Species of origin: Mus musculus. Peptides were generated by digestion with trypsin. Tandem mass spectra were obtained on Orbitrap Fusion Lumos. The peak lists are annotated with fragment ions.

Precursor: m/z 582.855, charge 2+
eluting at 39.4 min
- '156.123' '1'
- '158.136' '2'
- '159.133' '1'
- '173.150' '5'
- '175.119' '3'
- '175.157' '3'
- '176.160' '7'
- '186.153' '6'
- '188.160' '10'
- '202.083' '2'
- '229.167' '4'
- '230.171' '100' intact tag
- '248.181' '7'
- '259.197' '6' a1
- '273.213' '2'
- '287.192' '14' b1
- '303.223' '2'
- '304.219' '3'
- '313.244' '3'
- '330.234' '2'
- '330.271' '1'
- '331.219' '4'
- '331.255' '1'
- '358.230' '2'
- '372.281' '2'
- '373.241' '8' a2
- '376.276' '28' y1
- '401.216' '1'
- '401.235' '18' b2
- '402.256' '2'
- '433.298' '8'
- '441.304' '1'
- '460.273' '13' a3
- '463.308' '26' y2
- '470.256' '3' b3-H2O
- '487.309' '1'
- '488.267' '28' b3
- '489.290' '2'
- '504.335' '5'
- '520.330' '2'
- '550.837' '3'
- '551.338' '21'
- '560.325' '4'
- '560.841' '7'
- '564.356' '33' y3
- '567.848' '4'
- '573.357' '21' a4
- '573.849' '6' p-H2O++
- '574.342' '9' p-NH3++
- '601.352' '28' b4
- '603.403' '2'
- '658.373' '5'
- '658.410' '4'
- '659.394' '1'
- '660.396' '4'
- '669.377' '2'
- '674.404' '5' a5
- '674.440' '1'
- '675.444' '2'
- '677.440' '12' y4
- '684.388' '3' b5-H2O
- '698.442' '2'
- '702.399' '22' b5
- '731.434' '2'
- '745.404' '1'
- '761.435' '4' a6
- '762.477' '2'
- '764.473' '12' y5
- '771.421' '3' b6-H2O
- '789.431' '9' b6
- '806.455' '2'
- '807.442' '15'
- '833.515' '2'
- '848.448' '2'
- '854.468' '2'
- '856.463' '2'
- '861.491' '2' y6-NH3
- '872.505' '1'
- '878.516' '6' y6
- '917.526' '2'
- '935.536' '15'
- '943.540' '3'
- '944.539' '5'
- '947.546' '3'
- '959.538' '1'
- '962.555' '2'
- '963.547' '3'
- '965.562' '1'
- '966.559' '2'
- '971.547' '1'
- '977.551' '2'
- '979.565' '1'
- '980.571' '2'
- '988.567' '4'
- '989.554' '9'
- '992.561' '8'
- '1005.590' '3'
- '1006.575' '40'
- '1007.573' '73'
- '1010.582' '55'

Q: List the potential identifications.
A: [+229.1629]-GNSLTSK[+229.1629] - very strong, 99%

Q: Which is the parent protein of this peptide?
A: Ras GTPase-activating protein 3 (Rasa3, Q60790), residues 372 to 378.

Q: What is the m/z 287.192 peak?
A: What appears at m/z 287.192 is b1, namely the first residue (G), charge 1+.

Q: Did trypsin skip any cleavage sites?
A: None.

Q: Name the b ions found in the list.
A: b1, b2, b3, b4, b5 and b6.